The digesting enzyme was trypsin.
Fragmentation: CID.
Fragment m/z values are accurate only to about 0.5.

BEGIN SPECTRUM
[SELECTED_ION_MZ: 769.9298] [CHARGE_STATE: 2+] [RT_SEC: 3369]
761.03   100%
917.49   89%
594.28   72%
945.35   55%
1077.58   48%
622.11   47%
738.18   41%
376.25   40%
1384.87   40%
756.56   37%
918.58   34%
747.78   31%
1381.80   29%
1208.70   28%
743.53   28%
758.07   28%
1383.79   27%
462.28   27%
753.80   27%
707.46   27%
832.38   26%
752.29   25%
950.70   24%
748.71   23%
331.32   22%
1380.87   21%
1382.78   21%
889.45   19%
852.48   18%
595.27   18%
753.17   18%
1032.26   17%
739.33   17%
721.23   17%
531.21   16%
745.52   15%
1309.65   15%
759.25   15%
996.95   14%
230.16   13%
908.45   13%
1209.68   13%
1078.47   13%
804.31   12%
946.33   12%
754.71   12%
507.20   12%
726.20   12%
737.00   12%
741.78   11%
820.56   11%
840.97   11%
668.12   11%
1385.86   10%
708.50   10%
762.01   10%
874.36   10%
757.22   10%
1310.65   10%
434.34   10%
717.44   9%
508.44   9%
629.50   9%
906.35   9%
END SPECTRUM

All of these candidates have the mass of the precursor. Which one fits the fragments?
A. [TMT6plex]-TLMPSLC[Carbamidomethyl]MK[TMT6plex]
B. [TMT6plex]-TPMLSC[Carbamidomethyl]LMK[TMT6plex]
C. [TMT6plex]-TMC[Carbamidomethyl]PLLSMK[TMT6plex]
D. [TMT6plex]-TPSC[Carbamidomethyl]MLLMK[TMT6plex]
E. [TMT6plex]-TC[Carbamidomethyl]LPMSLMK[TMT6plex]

It's C: [TMT6plex]-TMC[Carbamidomethyl]PLLSMK[TMT6plex]. b and y ions that find a matching peak: 7 for A, 7 for B, 14 for C, 5 for D and 7 for E.

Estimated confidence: 99%
Labelled peaks: 761.03 -> precursor-18^2+, 917.49 -> y6, 594.28 -> y3 or a3, 945.35 -> b6, 1077.58 -> y7, 622.11 -> b3, 376.25 -> y1, 918.58 -> y6 isotope, 1208.70 -> y8, 462.28 -> b2, 707.46 -> y4, 832.38 -> b5, 331.32 -> b1, 1209.68 -> y8 isotope, 1078.47 -> y7 isotope, 946.33 -> b6 isotope, 507.20 -> y2, 820.56 -> y5, 708.50 -> y4 isotope, 434.34 -> a2